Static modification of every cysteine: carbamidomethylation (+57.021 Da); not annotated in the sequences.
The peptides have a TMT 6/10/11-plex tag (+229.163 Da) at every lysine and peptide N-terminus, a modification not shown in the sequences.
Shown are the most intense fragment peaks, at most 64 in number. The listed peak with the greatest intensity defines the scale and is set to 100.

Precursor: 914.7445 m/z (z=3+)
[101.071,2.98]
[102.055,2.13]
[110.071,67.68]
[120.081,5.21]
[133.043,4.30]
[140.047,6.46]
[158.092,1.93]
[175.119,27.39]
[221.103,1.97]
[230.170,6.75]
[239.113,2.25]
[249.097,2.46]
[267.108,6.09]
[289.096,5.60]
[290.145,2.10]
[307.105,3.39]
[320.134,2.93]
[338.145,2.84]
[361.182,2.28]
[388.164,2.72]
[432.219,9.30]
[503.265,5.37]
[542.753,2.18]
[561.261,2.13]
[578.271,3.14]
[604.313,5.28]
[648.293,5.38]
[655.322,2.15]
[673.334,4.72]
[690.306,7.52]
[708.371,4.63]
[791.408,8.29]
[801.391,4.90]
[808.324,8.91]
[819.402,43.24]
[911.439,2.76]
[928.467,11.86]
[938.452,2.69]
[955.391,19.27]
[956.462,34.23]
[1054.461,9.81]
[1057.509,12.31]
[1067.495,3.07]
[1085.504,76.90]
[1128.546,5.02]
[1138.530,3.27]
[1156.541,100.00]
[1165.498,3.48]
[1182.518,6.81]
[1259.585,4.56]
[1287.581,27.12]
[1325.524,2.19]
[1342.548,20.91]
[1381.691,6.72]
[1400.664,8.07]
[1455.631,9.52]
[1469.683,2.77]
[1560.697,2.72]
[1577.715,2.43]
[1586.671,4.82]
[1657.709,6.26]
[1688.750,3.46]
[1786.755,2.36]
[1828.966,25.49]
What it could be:
* GSETSQHEAMICQVFCSEAADR [0.99]
Monoisotopic mass: 2741.2046 Da
Mass error: +2.6 ppm
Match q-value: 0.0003
Protein match: Very long-chain specific acyl-CoA dehydrogenase, mitochondrial (NEMVEDRAFT_v1g226991, A7SA87)
Measured neutral mass: 2741.212 Da
Interpreted peaks: 101.071 [immonium Q], 102.055 [immonium E], 110.071 [immonium H], 120.081 [immonium F], 133.043 [immonium C(cam)], 158.092 [y1-17], 175.119 [y1], 230.170 [tag ion], 239.113 [int(HE-28)], 249.097 [int(HE-18)], 267.108 [int(HE)], 289.096 [int(CQ)], 290.145 [y2], 320.134 [int(HEA-18)], 338.145 [int(HEA)], 361.182 [y3], 388.164 [int(CQV)], 432.219 [y4], 503.265 [b3], 561.261 [y5], 604.313 [b4], 648.293 [y6], 673.334 [b5-18], 791.408 [a6], 801.391 [b6-18], 808.324 [y7], 819.402 [b6], 928.467 [a7], 938.452 [b7-18], 955.391 [y8], 956.462 [b7], 1054.461 [y9], 1057.509 [a8], 1067.495 [b8-18], 1085.504 [b8], 1128.546 [a9], 1138.530 [b9-18], 1156.541 [b9], 1165.498 [y10-17], 1182.518 [y10], 1259.585 [a10], 1287.581 [b10], 1325.524 [y11-17], 1342.548 [y11], 1400.664 [b11], 1455.631 [y12], 1560.697 [b12], 1586.671 [y13], 1657.709 [y14], 1688.750 [b13], 1786.755 [y15]

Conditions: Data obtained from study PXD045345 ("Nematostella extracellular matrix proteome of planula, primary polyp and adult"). Source organism: Nematostella vectensis. Recorded for this sample: material: decellularized mesoglea (extracellular matrix). The peptides result from digestion with trypsin. Source instrument: Q Exactive.